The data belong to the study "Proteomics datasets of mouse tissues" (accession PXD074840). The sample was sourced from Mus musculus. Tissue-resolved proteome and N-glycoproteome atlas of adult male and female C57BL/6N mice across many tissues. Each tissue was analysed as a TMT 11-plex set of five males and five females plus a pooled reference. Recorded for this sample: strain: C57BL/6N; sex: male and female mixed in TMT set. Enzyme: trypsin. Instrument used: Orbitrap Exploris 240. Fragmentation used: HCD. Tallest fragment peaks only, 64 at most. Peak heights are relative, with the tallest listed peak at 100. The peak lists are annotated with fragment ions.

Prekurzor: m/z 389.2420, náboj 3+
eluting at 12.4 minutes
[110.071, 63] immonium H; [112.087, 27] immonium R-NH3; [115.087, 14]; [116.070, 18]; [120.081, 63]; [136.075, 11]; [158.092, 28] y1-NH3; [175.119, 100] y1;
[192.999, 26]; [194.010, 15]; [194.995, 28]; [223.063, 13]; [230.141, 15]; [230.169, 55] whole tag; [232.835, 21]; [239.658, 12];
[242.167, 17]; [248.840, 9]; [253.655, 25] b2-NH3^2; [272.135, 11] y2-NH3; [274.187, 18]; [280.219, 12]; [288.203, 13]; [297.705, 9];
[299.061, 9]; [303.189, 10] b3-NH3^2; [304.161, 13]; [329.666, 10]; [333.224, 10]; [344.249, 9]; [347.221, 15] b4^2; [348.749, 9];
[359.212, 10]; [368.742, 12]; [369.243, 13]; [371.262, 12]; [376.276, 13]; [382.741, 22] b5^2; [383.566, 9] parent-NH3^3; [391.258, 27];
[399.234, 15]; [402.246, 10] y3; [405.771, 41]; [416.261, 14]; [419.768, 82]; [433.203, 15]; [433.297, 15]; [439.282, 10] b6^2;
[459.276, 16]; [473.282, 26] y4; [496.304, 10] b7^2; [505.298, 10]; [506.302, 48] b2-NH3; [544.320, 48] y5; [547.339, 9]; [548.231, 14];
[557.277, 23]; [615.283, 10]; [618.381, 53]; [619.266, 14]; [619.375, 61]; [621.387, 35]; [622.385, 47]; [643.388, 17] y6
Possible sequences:
1) [+229.1629]-RHVAAINR, 99%
Formula: C47[13C]4H89N18[15N]O12
Monoisotopic mass: 1164.7043 Da
Mass error: -0.1 ppm
Share of listed intensity explained: 36%
Bonds covered: 6 of 7
Observed mass: 1164.704 Da